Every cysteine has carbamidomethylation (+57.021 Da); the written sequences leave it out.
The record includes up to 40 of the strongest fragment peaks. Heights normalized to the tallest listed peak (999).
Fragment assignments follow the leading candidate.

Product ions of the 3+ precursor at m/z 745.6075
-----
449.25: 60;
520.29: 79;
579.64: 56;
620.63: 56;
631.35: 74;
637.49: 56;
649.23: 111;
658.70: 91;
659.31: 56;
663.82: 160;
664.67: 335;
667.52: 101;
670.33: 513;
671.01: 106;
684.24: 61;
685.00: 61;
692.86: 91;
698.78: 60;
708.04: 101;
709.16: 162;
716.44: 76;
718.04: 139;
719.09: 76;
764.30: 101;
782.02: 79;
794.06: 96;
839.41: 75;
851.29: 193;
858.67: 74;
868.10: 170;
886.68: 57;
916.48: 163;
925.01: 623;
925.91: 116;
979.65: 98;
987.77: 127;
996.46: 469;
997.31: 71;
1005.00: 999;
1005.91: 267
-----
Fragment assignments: y_3 449.25; y_4 520.29; y_5 649.23; y_6 764.30; y_7 851.29; y_11(2+) 667.52; y_13(2+) 782.02; y_14(2+) 839.41; y_15(2+) 868.10; y_16(2+) 925.01; y_17(2+) 1005.00; b_12(2+) 692.86; b_14(2+) 794.06; y_5-H2O 631.35; y_11-NH3(2+) or y_11-H2O(2+) 658.70
Suggested sequence: LLCNGDNDCGDQSDEANCR, carrying a sodium ion in place of a proton (+21.982 Da) at an undetermined site (confidence 90%)
Protein match: Complement component C8 beta chain (C8B, P07358); Position in protein: 138-156; Precursor neutral mass: 2233.801 Da

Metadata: This one is from Homo sapiens. Experimental condition: material: blood plasma, immunodepleted of 14 abundant proteins. Digestion of the proteins employed trypsin. Data were collected with CID fragmentation on LTQ Orbitrap Elite. Fragment tolerance: 0.5 m/z.